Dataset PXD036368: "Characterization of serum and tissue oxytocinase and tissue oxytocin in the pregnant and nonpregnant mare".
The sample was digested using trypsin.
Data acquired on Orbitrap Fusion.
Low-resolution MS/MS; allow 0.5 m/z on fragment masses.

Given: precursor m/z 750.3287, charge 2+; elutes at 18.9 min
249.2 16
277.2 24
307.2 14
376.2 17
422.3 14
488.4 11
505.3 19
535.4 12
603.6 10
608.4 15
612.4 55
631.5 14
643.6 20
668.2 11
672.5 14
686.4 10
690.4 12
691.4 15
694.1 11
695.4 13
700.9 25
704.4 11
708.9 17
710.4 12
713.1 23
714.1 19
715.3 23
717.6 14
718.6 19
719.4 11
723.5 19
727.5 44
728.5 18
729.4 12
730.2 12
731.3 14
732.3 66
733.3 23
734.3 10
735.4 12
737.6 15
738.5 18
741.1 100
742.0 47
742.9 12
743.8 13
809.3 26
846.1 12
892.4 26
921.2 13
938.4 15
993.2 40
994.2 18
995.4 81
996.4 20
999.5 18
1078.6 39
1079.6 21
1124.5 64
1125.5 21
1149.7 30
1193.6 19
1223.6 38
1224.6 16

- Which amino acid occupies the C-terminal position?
  It is lysine (K).

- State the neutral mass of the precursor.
  Result 1498.643 Da; calc: (m/z − 1.00728) × 2.

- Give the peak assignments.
  y2 +C(+57.02)K: 307.2
y4 +DI: 535.4
y5 +C(+57.02): 695.4
y6 +N: 809.3
y7 +E: 938.4
y8 +G: 995.4
y9 +E: 1124.5
y10 +V: 1223.6
y10^2: 612.4
b2 +LY: 277.2
b3 +V: 376.2
b4 +E: 505.3
b6 +GE: 691.4
b10: 1193.6
a2: 249.2
precursor-H2O^2: 741.1
y8+i: 996.4
y9+i: 1125.5
y10+i: 1224.6

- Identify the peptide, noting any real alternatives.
  LYVEGENC(+57.02)DIC(+57.02)K (0.99)

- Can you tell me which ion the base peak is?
  The ion precursor-H2O^2 gives the peak at m/z 741.1; it corresponds to the whole peptide after loss of water.